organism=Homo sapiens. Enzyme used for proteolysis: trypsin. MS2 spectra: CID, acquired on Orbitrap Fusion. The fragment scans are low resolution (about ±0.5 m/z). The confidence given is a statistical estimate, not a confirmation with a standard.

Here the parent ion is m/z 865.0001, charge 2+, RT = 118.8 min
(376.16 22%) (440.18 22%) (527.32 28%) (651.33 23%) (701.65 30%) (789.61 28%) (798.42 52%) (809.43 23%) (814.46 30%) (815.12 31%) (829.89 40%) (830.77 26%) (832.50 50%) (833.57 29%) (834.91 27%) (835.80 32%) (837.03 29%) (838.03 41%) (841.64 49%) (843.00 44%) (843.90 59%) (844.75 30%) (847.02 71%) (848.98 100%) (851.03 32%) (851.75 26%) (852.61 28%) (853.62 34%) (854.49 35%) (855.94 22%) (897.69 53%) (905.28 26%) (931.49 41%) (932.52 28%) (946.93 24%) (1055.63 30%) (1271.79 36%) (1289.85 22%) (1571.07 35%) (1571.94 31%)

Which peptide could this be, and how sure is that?
[+229.1629]-PLSFSAVFSTSK[+229.1629], 99%

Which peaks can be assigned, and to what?
376.16 is y1, 440.18 is b2, 527.32 is b3, 651.33 is y4, 798.42 is y5, 814.46 is b6-H2O, 832.50 is b6, 833.57 is b6 isotope, 855.94 is precursor-H2O++, 897.69 is y6, 931.49 is b7, 932.52 is b7 isotope, 1055.63 is y8, 1289.85 is y10

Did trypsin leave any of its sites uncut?
No.